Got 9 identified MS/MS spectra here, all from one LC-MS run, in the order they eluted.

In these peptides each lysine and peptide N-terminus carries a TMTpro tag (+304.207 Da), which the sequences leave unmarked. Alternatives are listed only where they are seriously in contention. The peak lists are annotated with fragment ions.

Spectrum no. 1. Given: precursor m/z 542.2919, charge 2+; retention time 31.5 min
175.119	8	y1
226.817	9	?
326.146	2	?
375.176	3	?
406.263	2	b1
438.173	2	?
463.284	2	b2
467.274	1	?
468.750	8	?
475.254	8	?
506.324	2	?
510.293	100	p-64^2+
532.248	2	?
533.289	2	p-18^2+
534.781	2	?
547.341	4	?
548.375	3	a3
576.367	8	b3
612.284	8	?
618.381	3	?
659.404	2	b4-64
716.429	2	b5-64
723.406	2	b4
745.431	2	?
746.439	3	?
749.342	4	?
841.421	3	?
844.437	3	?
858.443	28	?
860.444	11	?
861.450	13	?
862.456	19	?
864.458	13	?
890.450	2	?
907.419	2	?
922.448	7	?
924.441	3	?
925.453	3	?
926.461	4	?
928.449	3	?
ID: TGLM[Oxidation]GER (high)
Precursor error: -2.1 ppm
Bond coverage: 5 of 6
Probable second peptide in the scan: IEAQMHGGGHER, 3+, precursor 542.61. Ions: b2 547.341, y6 612.284, b3 618.381, b4 746.439, y7 749.342

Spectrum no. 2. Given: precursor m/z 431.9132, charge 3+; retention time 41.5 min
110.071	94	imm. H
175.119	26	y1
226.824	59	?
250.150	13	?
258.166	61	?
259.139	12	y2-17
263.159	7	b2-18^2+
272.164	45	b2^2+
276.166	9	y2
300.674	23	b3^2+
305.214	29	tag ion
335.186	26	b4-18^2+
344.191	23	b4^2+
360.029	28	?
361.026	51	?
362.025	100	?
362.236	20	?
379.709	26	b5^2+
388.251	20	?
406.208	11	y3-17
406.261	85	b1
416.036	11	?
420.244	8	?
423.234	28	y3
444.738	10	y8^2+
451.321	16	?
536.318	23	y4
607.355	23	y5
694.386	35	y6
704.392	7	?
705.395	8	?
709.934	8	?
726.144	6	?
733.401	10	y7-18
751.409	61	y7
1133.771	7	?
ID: THGSALFTR (very high)
Precursor error: +1.2 ppm
Bond coverage: 8 of 8

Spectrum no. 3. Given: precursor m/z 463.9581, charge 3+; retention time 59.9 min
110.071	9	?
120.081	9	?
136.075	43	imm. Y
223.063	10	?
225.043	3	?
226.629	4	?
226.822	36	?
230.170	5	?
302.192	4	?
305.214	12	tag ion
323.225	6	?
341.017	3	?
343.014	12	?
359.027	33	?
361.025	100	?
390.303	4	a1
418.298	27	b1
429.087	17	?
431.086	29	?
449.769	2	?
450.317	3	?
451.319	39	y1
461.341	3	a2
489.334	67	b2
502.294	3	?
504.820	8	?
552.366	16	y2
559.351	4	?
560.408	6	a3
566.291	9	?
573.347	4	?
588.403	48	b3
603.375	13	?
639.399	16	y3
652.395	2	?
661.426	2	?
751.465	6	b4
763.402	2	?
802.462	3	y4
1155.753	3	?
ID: LAVYSTK (very high)
Precursor error: +0.0 ppm
Bond coverage: 6 of 6

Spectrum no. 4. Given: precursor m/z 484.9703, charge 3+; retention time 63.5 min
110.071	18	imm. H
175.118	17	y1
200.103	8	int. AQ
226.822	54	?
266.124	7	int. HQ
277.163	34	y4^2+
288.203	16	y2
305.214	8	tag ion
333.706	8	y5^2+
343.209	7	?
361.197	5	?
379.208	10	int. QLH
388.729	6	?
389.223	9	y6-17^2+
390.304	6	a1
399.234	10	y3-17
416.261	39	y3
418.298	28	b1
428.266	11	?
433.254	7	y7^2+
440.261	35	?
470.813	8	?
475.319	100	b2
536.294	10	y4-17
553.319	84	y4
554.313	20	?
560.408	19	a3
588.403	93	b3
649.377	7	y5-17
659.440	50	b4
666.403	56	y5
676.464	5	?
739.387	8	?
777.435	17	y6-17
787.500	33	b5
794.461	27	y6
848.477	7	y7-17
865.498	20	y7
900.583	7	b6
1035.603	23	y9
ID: LGLAQLHQLR (very high)
Precursor error: -0.4 ppm
Bond coverage: 9 of 9

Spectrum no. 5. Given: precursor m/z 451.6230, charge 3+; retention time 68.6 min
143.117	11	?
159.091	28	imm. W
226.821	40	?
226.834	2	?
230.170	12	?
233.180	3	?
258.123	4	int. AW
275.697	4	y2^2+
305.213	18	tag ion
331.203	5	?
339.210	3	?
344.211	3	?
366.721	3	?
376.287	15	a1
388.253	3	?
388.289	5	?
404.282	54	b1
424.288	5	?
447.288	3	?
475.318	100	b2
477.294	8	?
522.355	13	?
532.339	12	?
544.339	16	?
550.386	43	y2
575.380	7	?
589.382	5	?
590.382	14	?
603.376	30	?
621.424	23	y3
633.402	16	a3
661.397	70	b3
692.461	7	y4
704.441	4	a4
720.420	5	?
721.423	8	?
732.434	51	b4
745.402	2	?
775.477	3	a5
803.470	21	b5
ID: VAWAAVK (very high)
Precursor error: -0.1 ppm
Bond coverage: 5 of 6

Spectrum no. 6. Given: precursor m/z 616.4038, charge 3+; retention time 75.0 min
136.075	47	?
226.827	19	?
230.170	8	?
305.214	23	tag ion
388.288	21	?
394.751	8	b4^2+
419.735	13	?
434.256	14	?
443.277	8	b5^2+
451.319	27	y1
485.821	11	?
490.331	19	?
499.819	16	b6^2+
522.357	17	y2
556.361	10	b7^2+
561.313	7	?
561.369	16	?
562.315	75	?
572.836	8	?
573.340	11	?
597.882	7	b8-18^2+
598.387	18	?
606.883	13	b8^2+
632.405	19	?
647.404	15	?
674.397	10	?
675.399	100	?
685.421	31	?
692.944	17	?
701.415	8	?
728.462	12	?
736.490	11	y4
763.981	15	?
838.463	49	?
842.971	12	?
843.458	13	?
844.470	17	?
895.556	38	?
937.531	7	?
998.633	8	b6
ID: RVVEPLITLAK (very high)
Precursor error: -0.3 ppm
Bond coverage: 7 of 10
Probable second peptide in the scan: EQIYVAAGKPLSFK, 4+, precursor 616.63. Ions: b2 562.315, y2 598.387, b3 675.399, y3 685.421, b4 838.463, y5 895.556, b5 937.531

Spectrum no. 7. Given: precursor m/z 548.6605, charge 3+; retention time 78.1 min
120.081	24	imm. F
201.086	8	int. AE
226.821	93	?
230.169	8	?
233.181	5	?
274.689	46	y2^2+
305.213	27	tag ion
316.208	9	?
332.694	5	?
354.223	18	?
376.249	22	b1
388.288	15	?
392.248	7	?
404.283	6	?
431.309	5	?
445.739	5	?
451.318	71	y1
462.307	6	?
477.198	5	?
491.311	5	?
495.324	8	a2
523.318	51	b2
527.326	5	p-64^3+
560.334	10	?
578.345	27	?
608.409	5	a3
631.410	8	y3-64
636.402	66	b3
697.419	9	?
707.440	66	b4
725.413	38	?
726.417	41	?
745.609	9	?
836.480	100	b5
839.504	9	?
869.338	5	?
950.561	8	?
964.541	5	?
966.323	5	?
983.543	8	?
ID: AFIAELM[Oxidation]PK (very high)
Precursor error: -1.0 ppm
Bond coverage: 7 of 8

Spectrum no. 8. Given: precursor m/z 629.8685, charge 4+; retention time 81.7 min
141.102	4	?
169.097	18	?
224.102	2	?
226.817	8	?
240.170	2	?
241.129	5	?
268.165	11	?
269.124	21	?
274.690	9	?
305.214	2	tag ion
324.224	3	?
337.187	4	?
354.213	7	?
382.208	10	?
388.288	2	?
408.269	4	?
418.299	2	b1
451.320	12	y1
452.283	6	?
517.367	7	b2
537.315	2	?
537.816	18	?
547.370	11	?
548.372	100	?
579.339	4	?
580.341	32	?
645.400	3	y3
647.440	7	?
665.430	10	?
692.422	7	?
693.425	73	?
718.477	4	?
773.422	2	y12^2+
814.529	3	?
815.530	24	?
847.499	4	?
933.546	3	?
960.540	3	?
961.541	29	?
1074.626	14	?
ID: IVIVGGGAGGLEMATQLGHK (high)
Precursor error: +0.3 ppm
Bond coverage: 5 of 19
Probable second peptide in the scan: FQIPGNIPAVPK, 3+, precursor 630.39. Ions: y2 548.372, b2 580.341, y3 647.440, b3 693.425, y4 718.477, y5 815.530, b5 847.499, b6 961.541, b7 1074.626

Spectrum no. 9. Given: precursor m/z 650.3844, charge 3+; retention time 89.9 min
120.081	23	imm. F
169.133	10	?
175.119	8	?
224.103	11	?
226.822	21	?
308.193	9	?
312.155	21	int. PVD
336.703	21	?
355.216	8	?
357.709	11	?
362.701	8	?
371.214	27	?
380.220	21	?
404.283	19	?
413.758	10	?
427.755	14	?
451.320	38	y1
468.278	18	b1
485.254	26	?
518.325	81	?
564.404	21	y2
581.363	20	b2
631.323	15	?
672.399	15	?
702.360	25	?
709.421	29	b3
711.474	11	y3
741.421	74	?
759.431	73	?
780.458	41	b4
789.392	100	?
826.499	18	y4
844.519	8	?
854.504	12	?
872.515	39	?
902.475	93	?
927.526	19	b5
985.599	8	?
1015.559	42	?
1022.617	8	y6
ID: YLQAFPVDFIK (very high)
Precursor error: -0.3 ppm
Bond coverage: 9 of 10
Probable second peptide in the scan: VNPGSIILSAEM[Oxidation]MLR, 3+, precursor 651.03. Ions: y1 175.119, b2 518.325, b4 672.399, b5 759.431, b6 872.515, b7 985.599

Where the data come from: Enzyme used for proteolysis: trypsin. Instrument = Orbitrap Fusion Lumos.